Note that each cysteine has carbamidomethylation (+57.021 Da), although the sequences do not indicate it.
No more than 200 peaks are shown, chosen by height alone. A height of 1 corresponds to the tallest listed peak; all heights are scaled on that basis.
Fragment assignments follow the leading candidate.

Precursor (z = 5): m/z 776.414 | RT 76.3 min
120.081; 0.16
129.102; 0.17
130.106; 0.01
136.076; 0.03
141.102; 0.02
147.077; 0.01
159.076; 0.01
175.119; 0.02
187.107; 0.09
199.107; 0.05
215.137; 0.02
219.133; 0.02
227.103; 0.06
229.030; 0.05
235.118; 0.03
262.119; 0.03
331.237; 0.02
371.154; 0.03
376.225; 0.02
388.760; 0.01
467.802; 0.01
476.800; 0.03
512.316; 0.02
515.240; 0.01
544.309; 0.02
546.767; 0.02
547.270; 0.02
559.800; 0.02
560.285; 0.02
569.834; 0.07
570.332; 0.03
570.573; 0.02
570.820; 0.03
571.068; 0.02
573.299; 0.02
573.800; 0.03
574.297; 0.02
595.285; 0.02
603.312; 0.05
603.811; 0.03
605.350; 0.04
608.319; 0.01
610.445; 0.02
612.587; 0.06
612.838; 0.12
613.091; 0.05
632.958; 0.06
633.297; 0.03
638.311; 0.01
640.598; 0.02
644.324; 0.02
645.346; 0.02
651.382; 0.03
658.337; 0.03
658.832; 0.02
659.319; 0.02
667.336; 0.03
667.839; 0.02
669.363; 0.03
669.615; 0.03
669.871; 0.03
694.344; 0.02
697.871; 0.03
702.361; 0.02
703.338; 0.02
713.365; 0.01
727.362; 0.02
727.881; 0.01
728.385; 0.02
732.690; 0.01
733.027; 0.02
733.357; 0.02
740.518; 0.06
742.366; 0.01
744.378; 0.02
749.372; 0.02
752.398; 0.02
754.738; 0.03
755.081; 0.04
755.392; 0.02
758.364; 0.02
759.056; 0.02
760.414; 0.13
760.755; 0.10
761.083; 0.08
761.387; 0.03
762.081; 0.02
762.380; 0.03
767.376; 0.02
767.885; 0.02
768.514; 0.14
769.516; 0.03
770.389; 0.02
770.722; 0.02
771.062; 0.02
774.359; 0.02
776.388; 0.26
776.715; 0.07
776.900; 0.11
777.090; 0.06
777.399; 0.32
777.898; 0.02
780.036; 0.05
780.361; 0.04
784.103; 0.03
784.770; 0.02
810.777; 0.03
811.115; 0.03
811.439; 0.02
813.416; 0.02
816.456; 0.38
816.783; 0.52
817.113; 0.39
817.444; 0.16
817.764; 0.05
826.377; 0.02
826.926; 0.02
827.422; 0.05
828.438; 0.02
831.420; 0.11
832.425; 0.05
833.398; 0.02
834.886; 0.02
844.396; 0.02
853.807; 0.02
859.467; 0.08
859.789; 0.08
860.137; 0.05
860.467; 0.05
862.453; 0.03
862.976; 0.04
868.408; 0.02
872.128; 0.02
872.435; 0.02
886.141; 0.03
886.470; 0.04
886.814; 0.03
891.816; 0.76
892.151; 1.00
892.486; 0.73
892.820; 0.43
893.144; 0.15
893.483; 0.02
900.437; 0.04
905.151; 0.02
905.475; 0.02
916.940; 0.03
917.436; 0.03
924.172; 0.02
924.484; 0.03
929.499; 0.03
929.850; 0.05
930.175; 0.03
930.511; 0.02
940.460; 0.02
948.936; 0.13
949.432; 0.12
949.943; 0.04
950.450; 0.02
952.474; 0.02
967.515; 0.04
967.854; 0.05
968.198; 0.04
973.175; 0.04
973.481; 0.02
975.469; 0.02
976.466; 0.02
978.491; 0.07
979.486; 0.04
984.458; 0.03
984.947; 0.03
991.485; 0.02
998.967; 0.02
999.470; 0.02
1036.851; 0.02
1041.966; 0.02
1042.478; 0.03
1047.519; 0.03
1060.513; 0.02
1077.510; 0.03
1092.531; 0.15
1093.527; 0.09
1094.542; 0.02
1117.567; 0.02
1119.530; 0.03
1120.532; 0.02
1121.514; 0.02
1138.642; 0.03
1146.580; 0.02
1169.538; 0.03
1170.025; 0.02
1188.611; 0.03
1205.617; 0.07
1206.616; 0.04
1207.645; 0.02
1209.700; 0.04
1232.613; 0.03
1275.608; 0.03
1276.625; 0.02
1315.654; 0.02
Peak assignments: y1 +R = 175.119 | y11++ = 651.382 | y20+++ = 760.414 | y21+++ +A = 784.103 | y22+++ +P = 816.456 | y23+++ +E = 859.467 | y24+++ +P = 891.816 | y25+++ +L = 929.499 | y26+++ +N = 967.515 | b5 = 544.309 | b8 +TN(+0.98)A = 831.420 | b9 +F = 978.491 | b10 +N = 1092.531 | b10++ = 546.767 | b11 +L = 1205.617 | b11++ = 603.312 | b2-NH3 = 199.107 | b7-H2O = 742.366 | b8-H2O = 813.416 | int PE = 227.103 | int FN = 262.119 | immonium F = 120.081 | b10++ M+1 = 547.270 | b11++ M+1 = 603.811 | y20+++ M+1 = 760.755 | y20+++ M+2 = 761.083 | y22+++ M+1 = 816.783 | y22+++ M+2 = 817.113 | y22+++ M+3 = 817.444 | b8 M+1 = 832.425 | y24+++ M+1 = 892.151 | y24+++ M+2 = 892.486 | y24+++ M+3 = 892.820 | y26+++ M+1 = 967.854 | b10 M+1 = 1093.527 | b11 M+1 = 1206.616
Best hit: KSQSLTN(+0.98)AFNLPEPAPPRPSLSQDEVKAETIRSLR
Certainty: 0.80
Other candidates: nothing close
Precursor neutral mass: 3877.034 Da

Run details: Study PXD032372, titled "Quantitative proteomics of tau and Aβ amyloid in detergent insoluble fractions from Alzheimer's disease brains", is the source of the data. Species of origin: Homo sapiens. Digestion protease: Lys-N. The mass spectrometer used was Orbitrap Eclipse, with HCD as the fragmentation method.